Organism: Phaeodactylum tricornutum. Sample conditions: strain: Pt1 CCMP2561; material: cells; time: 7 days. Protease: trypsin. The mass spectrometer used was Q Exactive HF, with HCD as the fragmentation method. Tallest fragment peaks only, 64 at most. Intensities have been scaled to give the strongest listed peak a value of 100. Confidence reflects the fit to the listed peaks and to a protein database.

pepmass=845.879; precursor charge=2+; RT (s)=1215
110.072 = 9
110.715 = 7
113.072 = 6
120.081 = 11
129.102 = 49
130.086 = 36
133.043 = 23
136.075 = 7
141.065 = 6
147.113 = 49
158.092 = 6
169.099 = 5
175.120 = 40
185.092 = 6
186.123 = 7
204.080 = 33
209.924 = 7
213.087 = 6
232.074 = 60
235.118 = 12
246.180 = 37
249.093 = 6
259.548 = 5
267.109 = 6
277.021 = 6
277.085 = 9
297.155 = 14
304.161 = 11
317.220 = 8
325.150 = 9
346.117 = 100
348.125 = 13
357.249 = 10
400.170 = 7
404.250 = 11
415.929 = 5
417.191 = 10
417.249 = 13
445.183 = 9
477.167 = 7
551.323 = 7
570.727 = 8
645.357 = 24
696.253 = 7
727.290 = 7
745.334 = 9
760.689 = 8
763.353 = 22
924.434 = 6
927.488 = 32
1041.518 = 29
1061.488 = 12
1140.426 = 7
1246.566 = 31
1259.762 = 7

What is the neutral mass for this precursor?
Neutral mass = 2 × (m/z − 1.00728) = 1689.743 Da.

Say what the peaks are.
{"imm H": 110.072, "imm F": 120.081, "y1-H2O": 129.102, "y1-NH3": 130.086, "a1": 133.043, "y1": 147.113, "a2": 204.080, "b2": 232.074, "y2": 246.180, "internal HE": 267.109, "y3": 317.220, "b3": 346.117, "y4": 404.250, "a4": 417.191, "b4": 445.183, "y5": 551.323, "b10++": 570.727, "y8": 924.434, "y9": 1061.488, "b10": 1140.426, "y11": 1246.566}

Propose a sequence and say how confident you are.
C(cam)ANVGQHEEDFSAVK (prob. 99%)

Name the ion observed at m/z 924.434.
At m/z 924.434: y8, corresponding to the last 8 residues (EEDFSAVK), charge 1+.

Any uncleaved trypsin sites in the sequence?
No.